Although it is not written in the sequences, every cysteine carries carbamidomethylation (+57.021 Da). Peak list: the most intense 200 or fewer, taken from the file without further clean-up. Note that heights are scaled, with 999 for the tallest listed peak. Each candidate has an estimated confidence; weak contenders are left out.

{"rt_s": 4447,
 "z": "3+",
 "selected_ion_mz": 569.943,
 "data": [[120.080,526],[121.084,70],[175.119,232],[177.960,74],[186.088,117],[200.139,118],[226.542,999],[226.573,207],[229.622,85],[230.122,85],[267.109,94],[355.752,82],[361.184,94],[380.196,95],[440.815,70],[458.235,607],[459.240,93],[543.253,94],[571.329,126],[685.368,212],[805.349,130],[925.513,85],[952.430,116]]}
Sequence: EHLYFDFANLPADR
How sure: very high
Modifications: none; Elemental formula: C79H110N20O23; Theoretical neutral mass: 1706.8053 Da; Matched intensity: 58%; Bonds covered: 9 of 13; From protein: Formate dehydrogenase (FOMPIDRAFT_1168917, S8F027); Protein positions: 188-201; Measured neutral mass: 1706.807 Da
Labelled peaks: 120.080 (immonium F); 121.084 (immonium F isotope); 175.119 (y1+); 186.088 (AN internal); 229.622 (y4++); 267.109 (b2+); 361.184 (y3+); 380.196 (b3+); 458.235 (y4+); 459.240 (y4+ isotope); 543.253 (b4+); 685.368 (y6+); 805.349 (b6+); 952.430 (b7+)

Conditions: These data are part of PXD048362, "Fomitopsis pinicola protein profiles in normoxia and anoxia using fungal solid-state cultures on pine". This sample is of Fomitopsis pinicola origin. The peptides come from proteins digested with trypsin. The peptides were measured on Orbitrap Exploris 480.